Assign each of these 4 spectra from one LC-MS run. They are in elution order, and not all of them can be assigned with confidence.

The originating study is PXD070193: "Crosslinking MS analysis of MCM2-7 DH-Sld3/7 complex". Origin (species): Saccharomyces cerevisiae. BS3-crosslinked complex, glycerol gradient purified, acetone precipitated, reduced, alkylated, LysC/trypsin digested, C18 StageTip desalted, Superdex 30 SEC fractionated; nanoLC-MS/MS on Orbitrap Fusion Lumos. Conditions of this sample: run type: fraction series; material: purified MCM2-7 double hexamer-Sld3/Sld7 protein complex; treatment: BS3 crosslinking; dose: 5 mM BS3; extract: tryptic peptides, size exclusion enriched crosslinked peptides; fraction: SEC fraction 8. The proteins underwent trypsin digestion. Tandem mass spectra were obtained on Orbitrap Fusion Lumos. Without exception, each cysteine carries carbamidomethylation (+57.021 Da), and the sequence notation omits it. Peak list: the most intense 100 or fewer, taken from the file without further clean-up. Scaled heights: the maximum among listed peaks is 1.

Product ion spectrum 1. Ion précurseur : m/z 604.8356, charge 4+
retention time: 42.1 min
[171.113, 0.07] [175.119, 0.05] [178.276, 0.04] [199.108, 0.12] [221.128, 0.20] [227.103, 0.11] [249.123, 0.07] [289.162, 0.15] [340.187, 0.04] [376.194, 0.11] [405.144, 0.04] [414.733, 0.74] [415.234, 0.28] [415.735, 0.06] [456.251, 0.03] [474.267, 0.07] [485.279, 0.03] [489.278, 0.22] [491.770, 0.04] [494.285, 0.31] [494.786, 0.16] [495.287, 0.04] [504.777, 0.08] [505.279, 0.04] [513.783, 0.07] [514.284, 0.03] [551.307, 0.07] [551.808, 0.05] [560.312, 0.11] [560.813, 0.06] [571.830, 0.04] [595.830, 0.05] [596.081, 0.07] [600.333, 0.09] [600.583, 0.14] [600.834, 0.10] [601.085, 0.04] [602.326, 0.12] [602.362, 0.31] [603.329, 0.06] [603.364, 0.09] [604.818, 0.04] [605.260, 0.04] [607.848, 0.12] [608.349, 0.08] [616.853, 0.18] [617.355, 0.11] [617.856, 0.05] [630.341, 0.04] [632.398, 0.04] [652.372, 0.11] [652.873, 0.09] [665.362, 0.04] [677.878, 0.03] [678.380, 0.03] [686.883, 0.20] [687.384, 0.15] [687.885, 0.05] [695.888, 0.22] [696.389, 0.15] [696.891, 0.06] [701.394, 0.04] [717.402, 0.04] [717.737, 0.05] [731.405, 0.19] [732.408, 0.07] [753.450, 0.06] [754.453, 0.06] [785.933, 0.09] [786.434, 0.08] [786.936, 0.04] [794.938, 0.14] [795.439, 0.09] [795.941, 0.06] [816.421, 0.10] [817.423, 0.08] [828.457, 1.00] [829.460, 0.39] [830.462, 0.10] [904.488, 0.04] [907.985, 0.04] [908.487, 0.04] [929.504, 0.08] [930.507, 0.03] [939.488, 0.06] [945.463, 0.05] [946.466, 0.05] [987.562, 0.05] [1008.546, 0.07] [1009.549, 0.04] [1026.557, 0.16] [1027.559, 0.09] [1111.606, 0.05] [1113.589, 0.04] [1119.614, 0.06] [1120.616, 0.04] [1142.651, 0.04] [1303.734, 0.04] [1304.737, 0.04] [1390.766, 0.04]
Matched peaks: 828.457 [y7] | 414.733 [y7^2+] | 829.460 [y7 isotope] | 602.362 [y5] | 415.234 [y7^2+ isotope] | 489.278 [y4] | 731.405 [y6] | 1026.557 [y9] | 199.108 [int PT] | 227.103 [int PE] | 376.194 [y3] | 830.462 [y7 2nd isotope] | 603.364 [y5 isotope] | 1027.559 [y9 isotope] | 504.777 [y9-H2O^2+] | 929.504 [y8] | 171.113 [int PT-CO] | 732.408 [y6 isotope] | 513.783 [y9^2+] | 415.735 [y7^2+ 2nd isotope] | 175.119 [y1] | 1113.589 [y10] | 340.187 [int PEL] | 505.279 [y9-H2O^2+ isotope] | 456.251 [y8-H2O^2+] | 514.284 [y9^2+ isotope] | 930.507 [y8 isotope]
Proposed peptide: VDANLFSRKSIASPTPELLNSR selected as M+1 (0.80); alternatively VDAN[Deamidated]LFSRKSIASPTPELLNSR (0.05)
Neutral mass: 2415.313 Da (M+1 peak)

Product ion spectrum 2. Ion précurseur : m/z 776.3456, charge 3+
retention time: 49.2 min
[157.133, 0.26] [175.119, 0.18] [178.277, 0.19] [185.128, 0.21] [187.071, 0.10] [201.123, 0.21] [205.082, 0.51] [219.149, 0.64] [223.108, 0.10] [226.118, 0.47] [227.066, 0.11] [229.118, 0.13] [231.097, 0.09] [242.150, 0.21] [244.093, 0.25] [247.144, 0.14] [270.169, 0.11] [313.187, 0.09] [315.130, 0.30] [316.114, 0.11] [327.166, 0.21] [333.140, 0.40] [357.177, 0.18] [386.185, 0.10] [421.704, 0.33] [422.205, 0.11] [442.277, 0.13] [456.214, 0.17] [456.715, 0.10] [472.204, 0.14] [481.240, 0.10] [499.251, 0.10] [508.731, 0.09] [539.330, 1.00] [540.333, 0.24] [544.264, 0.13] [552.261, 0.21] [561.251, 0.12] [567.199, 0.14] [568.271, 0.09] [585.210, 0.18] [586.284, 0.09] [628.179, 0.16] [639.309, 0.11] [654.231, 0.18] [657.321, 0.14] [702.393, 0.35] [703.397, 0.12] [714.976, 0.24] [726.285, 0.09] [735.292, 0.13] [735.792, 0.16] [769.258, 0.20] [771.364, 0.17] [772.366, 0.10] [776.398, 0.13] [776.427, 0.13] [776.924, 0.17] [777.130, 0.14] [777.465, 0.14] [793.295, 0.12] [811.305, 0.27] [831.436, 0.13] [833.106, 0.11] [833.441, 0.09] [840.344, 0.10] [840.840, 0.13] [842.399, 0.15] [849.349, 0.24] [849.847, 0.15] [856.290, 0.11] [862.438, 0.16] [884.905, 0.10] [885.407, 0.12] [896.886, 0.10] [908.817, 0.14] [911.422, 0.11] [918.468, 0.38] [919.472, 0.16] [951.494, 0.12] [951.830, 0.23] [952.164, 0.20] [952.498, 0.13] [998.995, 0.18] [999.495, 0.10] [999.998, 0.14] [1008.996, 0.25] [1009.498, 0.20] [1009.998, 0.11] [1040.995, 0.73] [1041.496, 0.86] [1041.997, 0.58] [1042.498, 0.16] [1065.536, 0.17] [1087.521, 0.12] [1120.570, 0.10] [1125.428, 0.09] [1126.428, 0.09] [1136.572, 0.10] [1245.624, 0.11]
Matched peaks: 205.082 [y2] | 333.140 [y3] | 315.130 [y3-H2O] | 157.133 [a2] | 714.976 [y21^3+] | 185.128 [b2] | 585.210 [y5] | 567.199 [y5-H2O] | 316.114 [y3-NH3] | 187.071 [y2-H2O] | 1126.428 [y10-H2O isotope] | 1125.428 [y10-H2O]
Proposed peptide: LAPQTTASANASAQDSDIDLQDA and an aluminium ion in place of three protons (+23.958 Da), position not fixed by the fragments (0.40); alternatively none of these (0.60)
Neutral mass: 2326.015 Da

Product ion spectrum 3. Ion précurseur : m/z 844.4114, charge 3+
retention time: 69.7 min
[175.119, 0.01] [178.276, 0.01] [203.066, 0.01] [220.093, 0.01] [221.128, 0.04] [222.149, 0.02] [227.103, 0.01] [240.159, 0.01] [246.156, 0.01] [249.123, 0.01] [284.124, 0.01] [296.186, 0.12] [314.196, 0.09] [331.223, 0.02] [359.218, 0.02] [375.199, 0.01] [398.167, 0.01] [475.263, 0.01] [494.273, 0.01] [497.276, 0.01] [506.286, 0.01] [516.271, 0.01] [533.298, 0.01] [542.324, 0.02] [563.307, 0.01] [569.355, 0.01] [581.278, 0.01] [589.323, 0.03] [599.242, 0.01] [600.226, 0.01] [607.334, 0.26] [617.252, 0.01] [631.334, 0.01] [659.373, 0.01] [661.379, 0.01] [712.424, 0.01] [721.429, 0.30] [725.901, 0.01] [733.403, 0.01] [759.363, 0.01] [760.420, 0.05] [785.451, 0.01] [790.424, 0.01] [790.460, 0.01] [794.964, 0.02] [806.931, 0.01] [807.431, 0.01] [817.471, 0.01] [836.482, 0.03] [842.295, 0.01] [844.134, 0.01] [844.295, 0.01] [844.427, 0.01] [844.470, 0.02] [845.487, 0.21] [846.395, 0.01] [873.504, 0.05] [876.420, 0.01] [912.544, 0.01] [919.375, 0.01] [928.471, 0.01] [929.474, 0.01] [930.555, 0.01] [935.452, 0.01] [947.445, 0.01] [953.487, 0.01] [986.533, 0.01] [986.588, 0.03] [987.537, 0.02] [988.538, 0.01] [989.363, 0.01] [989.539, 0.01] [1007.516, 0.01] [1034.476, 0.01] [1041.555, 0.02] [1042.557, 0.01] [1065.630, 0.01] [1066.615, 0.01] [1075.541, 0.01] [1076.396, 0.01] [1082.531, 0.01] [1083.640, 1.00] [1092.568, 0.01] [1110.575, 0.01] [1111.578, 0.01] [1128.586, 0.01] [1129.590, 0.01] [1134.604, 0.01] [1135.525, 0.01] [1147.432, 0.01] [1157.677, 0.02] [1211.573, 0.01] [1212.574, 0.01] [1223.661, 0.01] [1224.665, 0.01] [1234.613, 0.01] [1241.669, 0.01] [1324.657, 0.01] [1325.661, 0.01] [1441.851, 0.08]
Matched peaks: none
Proposed peptide: unassigned
Neutral mass: 2530.212 Da

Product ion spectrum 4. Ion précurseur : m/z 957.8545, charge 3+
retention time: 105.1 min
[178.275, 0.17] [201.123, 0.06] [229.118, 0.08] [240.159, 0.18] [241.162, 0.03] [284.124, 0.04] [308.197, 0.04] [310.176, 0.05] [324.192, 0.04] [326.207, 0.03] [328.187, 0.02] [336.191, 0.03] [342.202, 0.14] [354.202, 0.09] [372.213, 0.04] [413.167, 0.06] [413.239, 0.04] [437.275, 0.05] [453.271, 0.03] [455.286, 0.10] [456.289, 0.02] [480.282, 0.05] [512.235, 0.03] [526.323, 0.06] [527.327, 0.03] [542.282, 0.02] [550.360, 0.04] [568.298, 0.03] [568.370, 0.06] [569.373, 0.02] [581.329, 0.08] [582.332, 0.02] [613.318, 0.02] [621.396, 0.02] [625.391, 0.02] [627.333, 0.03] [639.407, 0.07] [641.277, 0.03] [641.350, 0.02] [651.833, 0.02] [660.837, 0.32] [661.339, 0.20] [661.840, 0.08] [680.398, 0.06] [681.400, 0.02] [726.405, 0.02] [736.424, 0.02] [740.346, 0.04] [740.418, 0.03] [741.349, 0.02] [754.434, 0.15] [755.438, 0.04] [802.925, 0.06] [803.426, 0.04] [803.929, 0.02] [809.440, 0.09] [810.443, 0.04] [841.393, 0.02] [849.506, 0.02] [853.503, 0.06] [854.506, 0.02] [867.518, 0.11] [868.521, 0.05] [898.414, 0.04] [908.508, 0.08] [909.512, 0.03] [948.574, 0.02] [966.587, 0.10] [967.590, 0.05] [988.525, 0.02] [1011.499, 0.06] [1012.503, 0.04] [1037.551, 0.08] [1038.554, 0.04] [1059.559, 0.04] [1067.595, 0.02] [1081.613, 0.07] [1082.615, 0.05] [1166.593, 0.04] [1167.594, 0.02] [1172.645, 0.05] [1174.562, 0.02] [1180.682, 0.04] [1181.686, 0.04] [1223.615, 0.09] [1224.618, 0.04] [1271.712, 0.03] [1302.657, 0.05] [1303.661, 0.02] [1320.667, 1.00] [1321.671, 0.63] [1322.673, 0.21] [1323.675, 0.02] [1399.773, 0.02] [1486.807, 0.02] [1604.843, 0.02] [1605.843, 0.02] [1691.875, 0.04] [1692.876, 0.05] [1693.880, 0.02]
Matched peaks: 754.434 [b7] | 342.202 [b3] | 867.518 [b8] | 455.286 [b4] | 966.587 [b9] | 229.118 [b2] | 1081.613 [b10] | 639.407 [b6] | 568.370 [b5] | 201.123 [a2] | 413.167 [int PGEE] | 437.275 [b4-H2O] | 868.521 [b8 isotope] | 967.590 [b9 isotope] | 1082.615 [b10 isotope] | 413.239 [int LLAD] | 1180.682 [b11] | 755.438 [b7 isotope] | 1059.559 [y19^2+] | 1181.686 [b11 isotope] | 284.124 [int PGE] | 550.360 [b5-H2O] | 324.192 [b3-H2O] | 641.277 [int PGEEVE] | 512.235 [int PGEEV] | 736.424 [b7-H2O] | 456.289 [b4 isotope] | 569.373 [b5 isotope] | 948.574 [b9-H2O] | 621.396 [b6-H2O] | 849.506 [b8-H2O] | 328.187 [int DLV]
Proposed peptide: EVILLADLVDVSKPGEEVEVTGIYK[Acetyl]N (0.90)
Chemical formula: C129H211N29O44 | Precursor mass error: +8.8 ppm | Backbone bonds with an ion: 10 of 25 | Neutral mass: 2870.542 Da